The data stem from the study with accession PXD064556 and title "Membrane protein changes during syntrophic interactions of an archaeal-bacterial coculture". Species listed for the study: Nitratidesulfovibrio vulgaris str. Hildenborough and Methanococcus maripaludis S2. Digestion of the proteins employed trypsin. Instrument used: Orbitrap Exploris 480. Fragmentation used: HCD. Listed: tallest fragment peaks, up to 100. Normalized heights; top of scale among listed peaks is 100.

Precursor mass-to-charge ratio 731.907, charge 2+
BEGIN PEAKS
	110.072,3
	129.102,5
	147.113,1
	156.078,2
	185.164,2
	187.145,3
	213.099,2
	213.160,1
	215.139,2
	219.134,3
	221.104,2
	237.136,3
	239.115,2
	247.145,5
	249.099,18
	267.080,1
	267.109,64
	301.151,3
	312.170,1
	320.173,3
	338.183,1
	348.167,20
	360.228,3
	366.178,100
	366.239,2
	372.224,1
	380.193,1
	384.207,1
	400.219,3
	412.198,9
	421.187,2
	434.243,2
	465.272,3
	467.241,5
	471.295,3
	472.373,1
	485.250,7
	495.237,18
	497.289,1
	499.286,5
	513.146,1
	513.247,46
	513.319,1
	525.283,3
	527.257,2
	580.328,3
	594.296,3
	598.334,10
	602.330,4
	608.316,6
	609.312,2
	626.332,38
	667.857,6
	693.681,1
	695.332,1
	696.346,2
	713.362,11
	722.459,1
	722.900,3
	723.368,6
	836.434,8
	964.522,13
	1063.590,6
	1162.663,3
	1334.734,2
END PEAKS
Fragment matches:
  594.296 y(5)
  836.434 y(7)
  964.522 y(8)
  1063.590 y(9)
  1162.663 y(10)
  667.857 y(12)++
  301.151 b(3)
  400.219 b(4)
  499.286 b(5)
  722.459 b(7)-H2O
  372.224 a(4)
  471.295 a(5)
  722.900 parent-H2O++
Putative IDs: {"KGDVVKIENAFSR": 0.90}
Mods: none
Theoretical neutral mass: 1461.7940 Da
Intensity explained: 11%
Bonds covered: 6 of 12
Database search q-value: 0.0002
Measured neutral mass: 1461.799 Da
Stretches of unproven order: G2-D3, I7-E8, N9-R13